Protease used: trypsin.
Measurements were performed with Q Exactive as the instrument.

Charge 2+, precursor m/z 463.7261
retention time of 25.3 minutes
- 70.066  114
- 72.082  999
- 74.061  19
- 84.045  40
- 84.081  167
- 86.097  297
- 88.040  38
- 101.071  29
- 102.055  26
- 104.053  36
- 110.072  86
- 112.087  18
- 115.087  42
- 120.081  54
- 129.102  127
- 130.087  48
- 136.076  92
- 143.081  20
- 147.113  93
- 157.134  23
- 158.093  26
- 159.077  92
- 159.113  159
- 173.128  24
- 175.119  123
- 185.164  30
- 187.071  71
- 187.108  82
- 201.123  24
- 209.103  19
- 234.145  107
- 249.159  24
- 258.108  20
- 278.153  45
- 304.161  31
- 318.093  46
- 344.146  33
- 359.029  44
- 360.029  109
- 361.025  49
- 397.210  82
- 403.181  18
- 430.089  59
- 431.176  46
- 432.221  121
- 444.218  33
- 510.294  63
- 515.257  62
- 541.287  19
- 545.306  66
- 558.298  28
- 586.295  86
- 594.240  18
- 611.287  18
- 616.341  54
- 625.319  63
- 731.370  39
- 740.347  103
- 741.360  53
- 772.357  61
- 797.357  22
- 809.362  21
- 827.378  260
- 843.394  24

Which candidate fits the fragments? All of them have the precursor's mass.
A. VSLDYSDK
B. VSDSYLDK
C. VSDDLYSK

Candidate C. b and y ions with a match: 4 for A, 5 for B and 8 for C.

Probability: 99%
Fragment annotation: 147.113 y1+; 234.145 y2+; 397.210 y3+; 510.294 y4+; 625.319 y5+; 740.347 y6+; 827.378 y7+; 187.108 b2+; 129.102 y1-H2O+; 130.087 y1-NH3+; 304.161 y5-H2O++; 809.362 y7-H2O+; 159.113 a2+; 318.093 SDD internal; 344.146 DDL internal; 431.176 SDDL internal; 72.082 V immonium; 84.081 K-NH3 immonium; 86.097 L/I immonium; 88.040 D immonium; 136.076 Y immonium